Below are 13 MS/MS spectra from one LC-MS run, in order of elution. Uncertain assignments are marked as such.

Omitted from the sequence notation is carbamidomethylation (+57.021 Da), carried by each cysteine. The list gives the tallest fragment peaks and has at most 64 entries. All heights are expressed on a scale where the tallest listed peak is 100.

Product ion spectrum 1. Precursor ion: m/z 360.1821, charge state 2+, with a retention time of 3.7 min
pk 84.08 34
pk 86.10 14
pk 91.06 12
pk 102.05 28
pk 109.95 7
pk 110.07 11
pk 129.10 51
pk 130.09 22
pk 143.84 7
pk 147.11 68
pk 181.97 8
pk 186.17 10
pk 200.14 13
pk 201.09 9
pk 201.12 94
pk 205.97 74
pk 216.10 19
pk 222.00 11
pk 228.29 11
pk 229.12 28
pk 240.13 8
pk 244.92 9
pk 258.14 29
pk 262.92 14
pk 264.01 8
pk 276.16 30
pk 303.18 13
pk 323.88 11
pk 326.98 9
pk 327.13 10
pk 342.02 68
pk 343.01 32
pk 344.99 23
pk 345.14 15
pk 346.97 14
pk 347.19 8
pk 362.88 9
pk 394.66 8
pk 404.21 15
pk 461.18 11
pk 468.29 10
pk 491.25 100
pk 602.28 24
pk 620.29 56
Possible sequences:
1. VESGAEK, probability 98%
Modified residues: none
Theoretical neutral mass: 718.3497 Da
Bond coverage: 6 of 6
Matched peaks:
pk 84.08 34 Imm-K-17
pk 86.10 14 ?
pk 91.06 12 ?
pk 102.05 28 Imm-E
pk 109.95 7 ?
pk 110.07 11 ?
pk 129.10 51 y1-18
pk 130.09 22 y1-17
pk 143.84 7 ?
pk 147.11 68 y1
pk 181.97 8 ?
pk 186.17 10 ?
pk 200.14 13 ?
pk 201.09 9 internal-AE
pk 201.12 94 a2
pk 205.97 74 ?
pk 216.10 19 internal-SGA
pk 222.00 11 ?
pk 228.29 11 ?
pk 229.12 28 b2
pk 240.13 8 ?
pk 244.92 9 ?
pk 258.14 29 y2-18
pk 262.92 14 ?
pk 264.01 8 ?
pk 276.16 30 y2
pk 303.18 13 ?
pk 323.88 11 ?
pk 326.98 9 ?
pk 327.13 10 ?
pk 342.02 68 ?
pk 343.01 32 ?
pk 344.99 23 ?
pk 345.14 15 internal-ESGA
pk 346.97 14 ?
pk 347.19 8 y3
pk 362.88 9 ?
pk 394.66 8 ?
pk 404.21 15 y4
pk 461.18 11 ?
pk 468.29 10 ?
pk 491.25 100 y5
pk 602.28 24 y6-18
pk 620.29 56 y6

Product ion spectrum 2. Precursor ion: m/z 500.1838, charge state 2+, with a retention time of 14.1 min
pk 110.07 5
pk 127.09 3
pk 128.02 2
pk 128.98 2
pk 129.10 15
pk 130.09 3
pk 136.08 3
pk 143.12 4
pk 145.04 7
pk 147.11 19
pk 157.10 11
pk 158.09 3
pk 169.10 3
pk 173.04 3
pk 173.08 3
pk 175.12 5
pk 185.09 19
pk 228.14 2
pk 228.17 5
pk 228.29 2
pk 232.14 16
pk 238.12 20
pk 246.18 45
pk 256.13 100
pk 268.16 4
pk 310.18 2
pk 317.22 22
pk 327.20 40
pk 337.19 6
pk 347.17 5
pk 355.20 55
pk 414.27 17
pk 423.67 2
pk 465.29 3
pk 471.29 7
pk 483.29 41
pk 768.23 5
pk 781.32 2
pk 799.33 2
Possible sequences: unknown

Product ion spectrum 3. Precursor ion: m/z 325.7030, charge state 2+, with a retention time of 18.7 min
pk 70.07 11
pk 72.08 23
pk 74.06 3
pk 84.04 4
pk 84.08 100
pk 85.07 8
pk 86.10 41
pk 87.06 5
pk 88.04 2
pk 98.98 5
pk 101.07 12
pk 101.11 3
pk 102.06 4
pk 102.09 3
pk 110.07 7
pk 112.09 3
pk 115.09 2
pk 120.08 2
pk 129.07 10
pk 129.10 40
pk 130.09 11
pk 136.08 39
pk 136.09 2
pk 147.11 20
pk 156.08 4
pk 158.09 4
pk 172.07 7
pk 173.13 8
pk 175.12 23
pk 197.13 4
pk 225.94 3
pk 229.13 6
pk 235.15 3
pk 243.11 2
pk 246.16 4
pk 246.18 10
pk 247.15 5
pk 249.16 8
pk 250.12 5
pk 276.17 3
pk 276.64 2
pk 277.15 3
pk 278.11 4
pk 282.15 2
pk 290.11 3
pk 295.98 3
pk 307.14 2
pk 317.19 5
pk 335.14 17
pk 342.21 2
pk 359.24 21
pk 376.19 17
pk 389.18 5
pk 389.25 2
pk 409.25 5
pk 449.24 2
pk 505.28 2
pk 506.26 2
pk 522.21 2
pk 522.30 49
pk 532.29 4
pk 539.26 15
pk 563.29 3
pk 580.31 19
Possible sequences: unknown

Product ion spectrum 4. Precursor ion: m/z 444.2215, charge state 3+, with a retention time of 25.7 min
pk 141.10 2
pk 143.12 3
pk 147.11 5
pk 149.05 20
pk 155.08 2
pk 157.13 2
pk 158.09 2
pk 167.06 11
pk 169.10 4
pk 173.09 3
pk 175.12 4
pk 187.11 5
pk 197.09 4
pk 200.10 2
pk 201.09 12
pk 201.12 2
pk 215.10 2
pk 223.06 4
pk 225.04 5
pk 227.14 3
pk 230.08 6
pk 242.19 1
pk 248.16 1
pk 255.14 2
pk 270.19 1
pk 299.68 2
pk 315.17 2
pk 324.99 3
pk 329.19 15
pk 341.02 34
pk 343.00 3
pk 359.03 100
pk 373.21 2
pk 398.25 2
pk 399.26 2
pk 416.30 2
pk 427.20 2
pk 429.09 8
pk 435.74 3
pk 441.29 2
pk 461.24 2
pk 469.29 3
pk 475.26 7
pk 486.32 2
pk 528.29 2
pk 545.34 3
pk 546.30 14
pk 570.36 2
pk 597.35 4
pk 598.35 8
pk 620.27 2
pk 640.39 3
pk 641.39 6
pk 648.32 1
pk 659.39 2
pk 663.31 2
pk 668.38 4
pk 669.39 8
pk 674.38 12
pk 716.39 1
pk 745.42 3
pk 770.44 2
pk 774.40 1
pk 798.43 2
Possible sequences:
1. LGGGEGDAEELKR, probability 55%
Matched peaks:
pk 141.10 2 ?
pk 143.12 3 a2
pk 147.11 5 ?
pk 149.05 20 ?
pk 155.08 2 ?
pk 157.13 2 ?
pk 158.09 2 y1-17
pk 167.06 11 ?
pk 169.10 4 ?
pk 173.09 3 ?
pk 175.12 4 y1
pk 187.11 5 ?
pk 197.09 4 ?
pk 200.10 2 ?
pk 201.09 12 ?
pk 201.12 2 ?
pk 215.10 2 ?
pk 223.06 4 ?
pk 225.04 5 ?
pk 227.14 3 ?
pk 230.08 6 ?
pk 242.19 1 ?
pk 248.16 1 ?
pk 255.14 2 ?
pk 270.19 1 ?
pk 299.68 2 ?
pk 315.17 2 ?
pk 324.99 3 ?
pk 329.19 15 ?
pk 341.02 34 ?
pk 343.00 3 ?
pk 359.03 100 ?
pk 373.21 2 y6^2+
pk 398.25 2 ?
pk 399.26 2 ?
pk 416.30 2 y3
pk 427.20 2 ?
pk 429.09 8 ?
pk 435.74 3 ?
pk 441.29 2 ?
pk 461.24 2 ?
pk 469.29 3 ?
pk 475.26 7 ?
pk 486.32 2 ?
pk 528.29 2 ?
pk 545.34 3 y4
pk 546.30 14 ?
pk 570.36 2 ?
pk 597.35 4 ?
pk 598.35 8 ?
pk 620.27 2 ?
pk 640.39 3 ?
pk 641.39 6 ?
pk 648.32 1 ?
pk 659.39 2 ?
pk 663.31 2 ?
pk 668.38 4 ?
pk 669.39 8 ?
pk 674.38 12 y5
pk 716.39 1 ?
pk 745.42 3 y6
pk 770.44 2 ?
pk 774.40 1 ?
pk 798.43 2 ?
Looks chimeric with: RLQAQAEA (2+, m/z 443.74): b2 270.19, b3 398.25, b4 469.29, b5 597.35, b6 668.38

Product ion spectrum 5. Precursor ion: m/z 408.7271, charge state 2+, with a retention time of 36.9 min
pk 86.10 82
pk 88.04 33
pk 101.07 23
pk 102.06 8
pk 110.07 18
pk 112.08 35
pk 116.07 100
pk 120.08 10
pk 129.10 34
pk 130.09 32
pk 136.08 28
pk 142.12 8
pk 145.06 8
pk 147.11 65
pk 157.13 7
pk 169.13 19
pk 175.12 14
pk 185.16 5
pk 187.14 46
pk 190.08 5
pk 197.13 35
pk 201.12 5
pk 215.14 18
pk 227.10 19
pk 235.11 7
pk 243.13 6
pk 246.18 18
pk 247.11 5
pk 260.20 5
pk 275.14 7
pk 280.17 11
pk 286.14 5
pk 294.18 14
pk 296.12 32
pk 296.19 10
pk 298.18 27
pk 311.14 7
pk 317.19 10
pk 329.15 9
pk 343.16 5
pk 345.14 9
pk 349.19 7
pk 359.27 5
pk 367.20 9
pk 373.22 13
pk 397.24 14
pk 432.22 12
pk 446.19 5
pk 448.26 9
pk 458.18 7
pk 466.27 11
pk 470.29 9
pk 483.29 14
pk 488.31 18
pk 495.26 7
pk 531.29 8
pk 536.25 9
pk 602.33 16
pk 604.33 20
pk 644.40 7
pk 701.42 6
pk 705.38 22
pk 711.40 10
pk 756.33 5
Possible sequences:
1. QAEEVLK, probability 35%
Matched peaks:
pk 86.10 82 Imm-L/I
pk 88.04 33 ?
pk 101.07 23 a1
pk 102.06 8 Imm-E
pk 110.07 18 ?
pk 112.08 35 ?
pk 116.07 100 ?
pk 120.08 10 ?
pk 129.10 34 y1-18
pk 130.09 32 y1-17
pk 136.08 28 ?
pk 142.12 8 ?
pk 145.06 8 ?
pk 147.11 65 y1
pk 157.13 7 ?
pk 169.13 19 ?
pk 175.12 14 ?
pk 185.16 5 ?
pk 187.14 46 ?
pk 190.08 5 ?
pk 197.13 35 ?
pk 201.12 5 ?
pk 215.14 18 ?
pk 227.10 19 ?
pk 235.11 7 ?
pk 243.13 6 ?
pk 246.18 18 ?
pk 247.11 5 ?
pk 260.20 5 y2
pk 275.14 7 ?
pk 280.17 11 ?
pk 286.14 5 ?
pk 294.18 14 ?
pk 296.12 32 ?
pk 296.19 10 ?
pk 298.18 27 ?
pk 311.14 7 b3-18
pk 317.19 10 ?
pk 329.15 9 b3
pk 343.16 5 ?
pk 345.14 9 ?
pk 349.19 7 ?
pk 359.27 5 y3
pk 367.20 9 ?
pk 373.22 13 ?
pk 397.24 14 ?
pk 432.22 12 ?
pk 446.19 5 ?
pk 448.26 9 ?
pk 458.18 7 ?
pk 466.27 11 ?
pk 470.29 9 y4-18
pk 483.29 14 ?
pk 488.31 18 y4
pk 495.26 7 ?
pk 531.29 8 ?
pk 536.25 9 ?
pk 602.33 16 ?
pk 604.33 20 ?
pk 644.40 7 ?
pk 701.42 6 ?
pk 705.38 22 ?
pk 711.40 10 ?
pk 756.33 5 ?

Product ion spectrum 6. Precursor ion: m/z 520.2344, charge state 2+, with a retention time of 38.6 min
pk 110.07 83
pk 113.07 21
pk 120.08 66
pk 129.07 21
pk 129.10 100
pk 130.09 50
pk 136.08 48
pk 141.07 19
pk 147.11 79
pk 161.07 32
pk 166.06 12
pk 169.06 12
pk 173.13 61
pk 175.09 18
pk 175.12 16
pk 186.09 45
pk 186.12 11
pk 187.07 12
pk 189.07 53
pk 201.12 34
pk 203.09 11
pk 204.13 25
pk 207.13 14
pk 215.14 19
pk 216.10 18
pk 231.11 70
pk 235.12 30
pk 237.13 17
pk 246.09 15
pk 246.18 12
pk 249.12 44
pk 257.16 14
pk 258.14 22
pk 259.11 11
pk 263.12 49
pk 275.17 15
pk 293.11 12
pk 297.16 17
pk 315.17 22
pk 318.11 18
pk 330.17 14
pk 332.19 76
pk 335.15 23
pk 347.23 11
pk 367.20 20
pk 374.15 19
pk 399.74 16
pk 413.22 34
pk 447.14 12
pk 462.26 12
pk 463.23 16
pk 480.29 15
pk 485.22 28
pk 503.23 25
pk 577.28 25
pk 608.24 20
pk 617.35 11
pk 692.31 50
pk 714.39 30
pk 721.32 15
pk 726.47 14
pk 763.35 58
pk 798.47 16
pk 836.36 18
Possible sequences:
1. EFADDDTVK, probability 99%
Modified residues: none
Theoretical neutral mass: 1038.4506 Da
Bond coverage: 7 of 8
Protein: Heat shock protein 75 kDa, mitochondrial (101737543, H9U397)
Matched peaks:
pk 110.07 83 ?
pk 113.07 21 ?
pk 120.08 66 Imm-F
pk 129.07 21 ?
pk 129.10 100 y1-18
pk 130.09 50 y1-17
pk 136.08 48 ?
pk 141.07 19 ?
pk 147.11 79 y1
pk 161.07 32 ?
pk 166.06 12 ?
pk 169.06 12 ?
pk 173.13 61 ?
pk 175.09 18 ?
pk 175.12 16 ?
pk 186.09 45 ?
pk 186.12 11 ?
pk 187.07 12 ?
pk 189.07 53 ?
pk 201.12 34 ?
pk 203.09 11 ?
pk 204.13 25 ?
pk 207.13 14 ?
pk 215.14 19 ?
pk 216.10 18 ?
pk 231.11 70 ?
pk 235.12 30 ?
pk 237.13 17 ?
pk 246.09 15 ?
pk 246.18 12 y2
pk 249.12 44 a2
pk 257.16 14 ?
pk 258.14 22 ?
pk 259.11 11 b2-18
pk 263.12 49 ?
pk 275.17 15 ?
pk 293.11 12 ?
pk 297.16 17 ?
pk 315.17 22 ?
pk 318.11 18 ?
pk 330.17 14 ?
pk 332.19 76 ?
pk 335.15 23 ?
pk 347.23 11 y3
pk 367.20 20 ?
pk 374.15 19 ?
pk 399.74 16 ?
pk 413.22 34 ?
pk 447.14 12 internal-DDDT
pk 462.26 12 y4
pk 463.23 16 ?
pk 480.29 15 ?
pk 485.22 28 ?
pk 503.23 25 ?
pk 577.28 25 y5
pk 608.24 20 ?
pk 617.35 11 ?
pk 692.31 50 y6
pk 714.39 30 ?
pk 721.32 15 ?
pk 726.47 14 ?
pk 763.35 58 y7
pk 798.47 16 ?
pk 836.36 18 ?

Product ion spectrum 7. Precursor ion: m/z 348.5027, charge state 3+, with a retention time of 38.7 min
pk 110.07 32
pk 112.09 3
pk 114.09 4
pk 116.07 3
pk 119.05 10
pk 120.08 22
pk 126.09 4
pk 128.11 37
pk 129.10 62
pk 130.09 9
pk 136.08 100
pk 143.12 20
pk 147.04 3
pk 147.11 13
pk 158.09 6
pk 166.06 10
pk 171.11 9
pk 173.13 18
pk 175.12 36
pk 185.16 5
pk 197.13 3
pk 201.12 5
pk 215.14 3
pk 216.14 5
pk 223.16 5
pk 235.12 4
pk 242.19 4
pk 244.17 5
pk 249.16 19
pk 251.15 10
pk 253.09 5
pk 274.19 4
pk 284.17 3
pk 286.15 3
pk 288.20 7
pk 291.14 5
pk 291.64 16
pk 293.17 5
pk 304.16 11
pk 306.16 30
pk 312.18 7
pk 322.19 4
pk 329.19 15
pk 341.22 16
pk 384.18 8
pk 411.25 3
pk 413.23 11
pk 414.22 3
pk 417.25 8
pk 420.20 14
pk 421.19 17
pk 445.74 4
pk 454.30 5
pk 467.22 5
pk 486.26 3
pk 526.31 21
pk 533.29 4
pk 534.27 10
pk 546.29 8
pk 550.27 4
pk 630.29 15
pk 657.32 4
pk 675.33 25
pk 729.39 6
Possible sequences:
1. YLHYYER, probability 95%
Modified residues: none
Theoretical neutral mass: 1042.4872 Da
Bond coverage: 5 of 6
Protein: RBR-type E3 ubiquitin transferase (101745249, A0A8R2LU19)
Matched peaks:
pk 110.07 32 Imm-H
pk 112.09 3 Imm-R-17
pk 114.09 4 ?
pk 116.07 3 ?
pk 119.05 10 ?
pk 120.08 22 ?
pk 126.09 4 ?
pk 128.11 37 ?
pk 129.10 62 ?
pk 130.09 9 ?
pk 136.08 100 Imm-Y
pk 143.12 20 ?
pk 147.04 3 ?
pk 147.11 13 ?
pk 158.09 6 y1-17
pk 166.06 10 ?
pk 171.11 9 ?
pk 173.13 18 ?
pk 175.12 36 y1
pk 185.16 5 ?
pk 197.13 3 ?
pk 201.12 5 ?
pk 215.14 3 ?
pk 216.14 5 ?
pk 223.16 5 ?
pk 235.12 4 ?
pk 242.19 4 ?
pk 244.17 5 ?
pk 249.16 19 a2
pk 251.15 10 ?
pk 253.09 5 ?
pk 274.19 4 ?
pk 284.17 3 ?
pk 286.15 3 y2-18
pk 288.20 7 ?
pk 291.14 5 ?
pk 291.64 16 ?
pk 293.17 5 ?
pk 304.16 11 y2
pk 306.16 30 ?
pk 312.18 7 ?
pk 322.19 4 ?
pk 329.19 15 ?
pk 341.22 16 ?
pk 384.18 8 y5^2+
pk 411.25 3 ?
pk 413.23 11 ?
pk 414.22 3 ?
pk 417.25 8 ?
pk 420.20 14 ?
pk 421.19 17 ?
pk 445.74 4 ?
pk 454.30 5 ?
pk 467.22 5 y3
pk 486.26 3 ?
pk 526.31 21 ?
pk 533.29 4 ?
pk 534.27 10 ?
pk 546.29 8 ?
pk 550.27 4 ?
pk 630.29 15 y4
pk 657.32 4 ?
pk 675.33 25 ?
pk 729.39 6 ?

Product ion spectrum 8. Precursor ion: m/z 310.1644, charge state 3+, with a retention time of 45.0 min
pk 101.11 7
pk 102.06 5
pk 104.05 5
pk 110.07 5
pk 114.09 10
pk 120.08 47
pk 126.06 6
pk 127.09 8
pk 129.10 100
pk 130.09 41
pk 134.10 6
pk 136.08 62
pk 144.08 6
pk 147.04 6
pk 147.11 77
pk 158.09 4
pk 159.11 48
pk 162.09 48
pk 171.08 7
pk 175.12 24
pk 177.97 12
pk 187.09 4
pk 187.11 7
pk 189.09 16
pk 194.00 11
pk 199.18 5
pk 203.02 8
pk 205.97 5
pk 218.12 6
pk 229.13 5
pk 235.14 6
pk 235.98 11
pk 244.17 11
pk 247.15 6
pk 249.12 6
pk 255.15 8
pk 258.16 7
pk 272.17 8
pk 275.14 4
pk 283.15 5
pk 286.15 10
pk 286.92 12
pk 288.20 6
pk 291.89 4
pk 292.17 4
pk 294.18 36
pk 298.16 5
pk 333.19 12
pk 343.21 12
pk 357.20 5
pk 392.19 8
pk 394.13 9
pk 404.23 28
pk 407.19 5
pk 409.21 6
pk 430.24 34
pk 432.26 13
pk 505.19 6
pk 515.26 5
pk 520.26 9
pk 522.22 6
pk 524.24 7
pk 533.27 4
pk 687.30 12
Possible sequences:
1. LKYDDFK, probability 90%
Modified residues: none
Theoretical neutral mass: 927.4702 Da
Bond coverage: 5 of 6
Protein: Partitioning defective protein 6 (A0A8R2AFN3)
Matched peaks:
pk 101.11 7 Imm-K
pk 102.06 5 ?
pk 104.05 5 ?
pk 110.07 5 ?
pk 114.09 10 ?
pk 120.08 47 Imm-F
pk 126.06 6 ?
pk 127.09 8 ?
pk 129.10 100 y1-18
pk 130.09 41 y1-17
pk 134.10 6 ?
pk 136.08 62 Imm-Y
pk 144.08 6 ?
pk 147.04 6 ?
pk 147.11 77 y1
pk 158.09 4 ?
pk 159.11 48 ?
pk 162.09 48 ?
pk 171.08 7 ?
pk 175.12 24 ?
pk 177.97 12 ?
pk 187.09 4 ?
pk 187.11 7 ?
pk 189.09 16 ?
pk 194.00 11 ?
pk 199.18 5 ?
pk 203.02 8 ?
pk 205.97 5 ?
pk 218.12 6 ?
pk 229.13 5 ?
pk 235.14 6 ?
pk 235.98 11 ?
pk 244.17 11 ?
pk 247.15 6 ?
pk 249.12 6 ?
pk 255.15 8 ?
pk 258.16 7 ?
pk 272.17 8 ?
pk 275.14 4 ?
pk 283.15 5 ?
pk 286.15 10 ?
pk 286.92 12 ?
pk 288.20 6 ?
pk 291.89 4 ?
pk 292.17 4 ?
pk 294.18 36 y2
pk 298.16 5 ?
pk 333.19 12 ?
pk 343.21 12 ?
pk 357.20 5 ?
pk 392.19 8 ?
pk 394.13 9 internal-YDD
pk 404.23 28 ?
pk 407.19 5 internal-KYD
pk 409.21 6 y3
pk 430.24 34 ?
pk 432.26 13 ?
pk 505.19 6 ?
pk 515.26 5 ?
pk 520.26 9 ?
pk 522.22 6 internal-KYDD
pk 524.24 7 y4
pk 533.27 4 ?
pk 687.30 12 y5

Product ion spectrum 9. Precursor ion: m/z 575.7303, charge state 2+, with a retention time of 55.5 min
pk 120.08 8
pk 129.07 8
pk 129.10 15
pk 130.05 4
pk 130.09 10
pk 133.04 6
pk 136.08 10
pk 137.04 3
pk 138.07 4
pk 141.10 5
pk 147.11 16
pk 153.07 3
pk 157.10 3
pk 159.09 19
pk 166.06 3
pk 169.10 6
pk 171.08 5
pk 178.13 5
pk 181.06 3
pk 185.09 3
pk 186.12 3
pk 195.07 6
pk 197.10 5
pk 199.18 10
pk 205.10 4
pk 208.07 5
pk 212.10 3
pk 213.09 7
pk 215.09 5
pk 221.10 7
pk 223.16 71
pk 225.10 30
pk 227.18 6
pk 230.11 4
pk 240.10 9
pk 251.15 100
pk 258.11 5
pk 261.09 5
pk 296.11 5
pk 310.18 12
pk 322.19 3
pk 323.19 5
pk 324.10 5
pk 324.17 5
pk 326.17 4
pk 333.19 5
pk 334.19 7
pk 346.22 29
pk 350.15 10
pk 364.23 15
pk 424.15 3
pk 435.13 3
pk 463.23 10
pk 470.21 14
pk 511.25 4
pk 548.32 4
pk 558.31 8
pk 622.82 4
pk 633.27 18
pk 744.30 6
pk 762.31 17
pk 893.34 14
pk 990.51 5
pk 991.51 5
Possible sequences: no confident match

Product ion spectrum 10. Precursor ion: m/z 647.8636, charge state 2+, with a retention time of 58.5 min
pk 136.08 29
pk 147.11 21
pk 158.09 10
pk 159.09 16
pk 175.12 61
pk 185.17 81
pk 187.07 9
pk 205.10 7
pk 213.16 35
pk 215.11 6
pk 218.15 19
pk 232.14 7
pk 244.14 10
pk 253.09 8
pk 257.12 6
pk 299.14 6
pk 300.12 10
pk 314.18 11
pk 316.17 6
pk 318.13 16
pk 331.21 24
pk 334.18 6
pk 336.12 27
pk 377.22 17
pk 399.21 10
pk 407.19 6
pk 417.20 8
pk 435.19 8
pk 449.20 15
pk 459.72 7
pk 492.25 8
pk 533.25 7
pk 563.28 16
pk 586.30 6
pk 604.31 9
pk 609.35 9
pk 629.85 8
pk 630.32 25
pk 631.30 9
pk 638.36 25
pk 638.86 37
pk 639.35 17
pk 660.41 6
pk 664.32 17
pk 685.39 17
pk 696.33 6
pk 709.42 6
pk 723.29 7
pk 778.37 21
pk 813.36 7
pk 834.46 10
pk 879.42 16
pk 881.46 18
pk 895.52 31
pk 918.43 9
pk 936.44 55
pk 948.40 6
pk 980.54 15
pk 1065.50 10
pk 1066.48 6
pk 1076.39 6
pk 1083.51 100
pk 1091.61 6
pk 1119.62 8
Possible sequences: unassigned
Some peaks fit a peptide that may have been co-isolated: VIFGTNTADTTR (2+, m/z 648.33): y1 175.12, b2 213.16, y3 377.22, y5 563.28, y6 664.32, y7 778.37, y8 879.42, y9 936.44, y10 1083.51

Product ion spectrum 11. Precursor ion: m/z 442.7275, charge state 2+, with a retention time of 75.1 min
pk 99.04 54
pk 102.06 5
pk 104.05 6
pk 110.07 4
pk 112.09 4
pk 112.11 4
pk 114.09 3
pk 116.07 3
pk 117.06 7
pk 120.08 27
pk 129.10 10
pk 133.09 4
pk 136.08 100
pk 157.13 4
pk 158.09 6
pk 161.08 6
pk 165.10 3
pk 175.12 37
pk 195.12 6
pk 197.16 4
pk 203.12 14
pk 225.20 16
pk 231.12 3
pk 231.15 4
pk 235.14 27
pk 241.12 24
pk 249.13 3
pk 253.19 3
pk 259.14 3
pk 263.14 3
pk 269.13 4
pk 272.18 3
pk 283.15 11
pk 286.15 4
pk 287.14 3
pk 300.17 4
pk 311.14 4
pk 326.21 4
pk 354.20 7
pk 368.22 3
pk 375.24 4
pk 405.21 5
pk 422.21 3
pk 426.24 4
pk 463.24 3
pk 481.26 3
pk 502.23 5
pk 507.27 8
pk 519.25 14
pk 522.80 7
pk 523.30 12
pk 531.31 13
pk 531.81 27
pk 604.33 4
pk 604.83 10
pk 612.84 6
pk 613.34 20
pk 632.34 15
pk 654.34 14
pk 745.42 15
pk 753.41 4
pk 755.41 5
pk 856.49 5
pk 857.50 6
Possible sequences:
1. MVFFGQR, probability 70%
Matched peaks:
pk 99.04 54 ?
pk 102.06 5 ?
pk 104.05 6 Imm-M
pk 110.07 4 ?
pk 112.09 4 Imm-R-17
pk 112.11 4 ?
pk 114.09 3 ?
pk 116.07 3 ?
pk 117.06 7 ?
pk 120.08 27 Imm-F
pk 129.10 10 ?
pk 133.09 4 ?
pk 136.08 100 ?
pk 157.13 4 ?
pk 158.09 6 y1-17
pk 161.08 6 ?
pk 165.10 3 ?
pk 175.12 37 y1
pk 195.12 6 ?
pk 197.16 4 ?
pk 203.12 14 a2
pk 225.20 16 ?
pk 231.12 3 b2
pk 231.15 4 ?
pk 235.14 27 ?
pk 241.12 24 ?
pk 249.13 3 ?
pk 253.19 3 ?
pk 259.14 3 ?
pk 263.14 3 ?
pk 269.13 4 ?
pk 272.18 3 ?
pk 283.15 11 ?
pk 286.15 4 y2-17
pk 287.14 3 ?
pk 300.17 4 ?
pk 311.14 4 ?
pk 326.21 4 ?
pk 354.20 7 ?
pk 368.22 3 ?
pk 375.24 4 ?
pk 405.21 5 ?
pk 422.21 3 ?
pk 426.24 4 ?
pk 463.24 3 ?
pk 481.26 3 ?
pk 502.23 5 ?
pk 507.27 8 y4
pk 519.25 14 ?
pk 522.80 7 ?
pk 523.30 12 ?
pk 531.31 13 ?
pk 531.81 27 ?
pk 604.33 4 ?
pk 604.83 10 ?
pk 612.84 6 ?
pk 613.34 20 ?
pk 632.34 15 ?
pk 654.34 14 y5
pk 745.42 15 ?
pk 753.41 4 ?
pk 755.41 5 ?
pk 856.49 5 ?
pk 857.50 6 ?

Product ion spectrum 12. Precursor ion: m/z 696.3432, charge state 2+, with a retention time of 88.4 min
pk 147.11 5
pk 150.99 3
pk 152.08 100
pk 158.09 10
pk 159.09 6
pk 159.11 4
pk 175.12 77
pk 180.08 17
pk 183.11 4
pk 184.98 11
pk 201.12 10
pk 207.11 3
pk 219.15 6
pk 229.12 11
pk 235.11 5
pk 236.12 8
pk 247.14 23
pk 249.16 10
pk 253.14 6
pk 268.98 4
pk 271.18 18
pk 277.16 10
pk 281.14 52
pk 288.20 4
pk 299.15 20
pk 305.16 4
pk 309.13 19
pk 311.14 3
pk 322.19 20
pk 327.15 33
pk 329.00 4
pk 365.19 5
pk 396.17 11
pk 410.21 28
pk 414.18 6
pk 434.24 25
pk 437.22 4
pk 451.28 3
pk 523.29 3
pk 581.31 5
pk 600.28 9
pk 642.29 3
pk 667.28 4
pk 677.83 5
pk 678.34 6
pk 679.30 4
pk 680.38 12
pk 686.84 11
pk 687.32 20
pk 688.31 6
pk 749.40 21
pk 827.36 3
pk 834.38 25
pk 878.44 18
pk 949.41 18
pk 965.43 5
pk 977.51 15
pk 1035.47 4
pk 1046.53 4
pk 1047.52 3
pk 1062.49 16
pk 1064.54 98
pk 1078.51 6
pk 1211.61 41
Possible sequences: not identified

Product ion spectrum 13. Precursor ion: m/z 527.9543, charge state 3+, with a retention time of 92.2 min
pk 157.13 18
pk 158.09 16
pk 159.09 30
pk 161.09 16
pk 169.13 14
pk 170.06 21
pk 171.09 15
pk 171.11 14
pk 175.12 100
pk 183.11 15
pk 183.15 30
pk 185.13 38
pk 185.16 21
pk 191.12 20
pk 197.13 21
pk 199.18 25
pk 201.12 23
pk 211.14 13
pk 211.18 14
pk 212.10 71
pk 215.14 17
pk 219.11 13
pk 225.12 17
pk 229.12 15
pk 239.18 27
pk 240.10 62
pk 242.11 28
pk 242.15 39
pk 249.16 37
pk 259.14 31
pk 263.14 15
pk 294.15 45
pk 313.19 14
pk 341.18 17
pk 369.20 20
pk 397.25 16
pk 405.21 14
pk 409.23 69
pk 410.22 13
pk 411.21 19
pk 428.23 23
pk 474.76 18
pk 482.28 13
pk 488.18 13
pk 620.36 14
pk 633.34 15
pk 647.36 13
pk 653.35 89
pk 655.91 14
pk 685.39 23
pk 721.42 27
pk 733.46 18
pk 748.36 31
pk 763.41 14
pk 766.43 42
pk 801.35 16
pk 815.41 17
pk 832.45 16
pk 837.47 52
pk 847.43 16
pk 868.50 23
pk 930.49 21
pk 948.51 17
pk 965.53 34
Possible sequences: unassigned

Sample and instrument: The sample is from Bombyx mori. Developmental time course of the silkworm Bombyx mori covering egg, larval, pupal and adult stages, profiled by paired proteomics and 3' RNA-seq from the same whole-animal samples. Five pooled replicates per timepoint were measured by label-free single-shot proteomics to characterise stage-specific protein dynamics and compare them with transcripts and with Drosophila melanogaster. Sample details: material: whole animal; time: egg, freshly laid (white); stage: egg. Protease used: trypsin. Instrument and fragmentation method: Orbitrap Exploris 480, HCD.